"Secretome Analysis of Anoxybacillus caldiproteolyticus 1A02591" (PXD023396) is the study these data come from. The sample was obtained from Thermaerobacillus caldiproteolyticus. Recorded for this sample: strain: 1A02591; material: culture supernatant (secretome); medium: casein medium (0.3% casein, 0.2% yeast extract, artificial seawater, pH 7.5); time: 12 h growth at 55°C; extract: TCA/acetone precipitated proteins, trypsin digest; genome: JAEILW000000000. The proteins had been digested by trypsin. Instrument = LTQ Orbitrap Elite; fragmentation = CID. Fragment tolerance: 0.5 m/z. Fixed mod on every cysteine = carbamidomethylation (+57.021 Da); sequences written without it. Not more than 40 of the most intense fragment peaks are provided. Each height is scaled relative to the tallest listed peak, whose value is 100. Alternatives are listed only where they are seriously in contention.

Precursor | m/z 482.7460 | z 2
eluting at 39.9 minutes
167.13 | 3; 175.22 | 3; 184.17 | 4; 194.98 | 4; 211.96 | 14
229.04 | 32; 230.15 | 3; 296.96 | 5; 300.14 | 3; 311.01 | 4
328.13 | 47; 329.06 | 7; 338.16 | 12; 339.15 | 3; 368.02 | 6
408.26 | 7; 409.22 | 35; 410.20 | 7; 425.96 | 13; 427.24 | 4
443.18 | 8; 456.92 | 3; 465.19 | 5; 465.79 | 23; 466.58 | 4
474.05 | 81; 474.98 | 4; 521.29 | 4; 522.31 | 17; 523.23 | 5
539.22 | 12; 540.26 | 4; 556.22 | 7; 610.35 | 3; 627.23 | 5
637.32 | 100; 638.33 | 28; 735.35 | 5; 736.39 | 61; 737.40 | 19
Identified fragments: y1 +R 175.22 | y2 +Y 338.16 | y3 +A 409.22 | y4 +I 522.31 | y5 +D 637.32 | y6 +V 736.39 | y7(2+) +N 425.96 | b2 +NN 229.04 | b3 +V 328.13 | b4 +D 443.18 | b5 +I 556.22 | b6 +A 627.23 | b2-NH3 211.96 | b5-NH3 539.22 | b6-NH3 610.35 | a3 300.14 | prec-H2O(2+) 474.05 | y3+i 410.20 | y4+i 523.23 | b5-NH3+i 540.26 | y5+i 638.33 | y6+i 737.40
First choice: NNVDIAYR
P(correct): 99%
Calculated mass: 963.4774 Da; Precursor mass error: +0.1 ppm; Explained intensity: 84%; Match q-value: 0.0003; Neutral mass: 963.477 Da; Order not fixed by the main ion series: none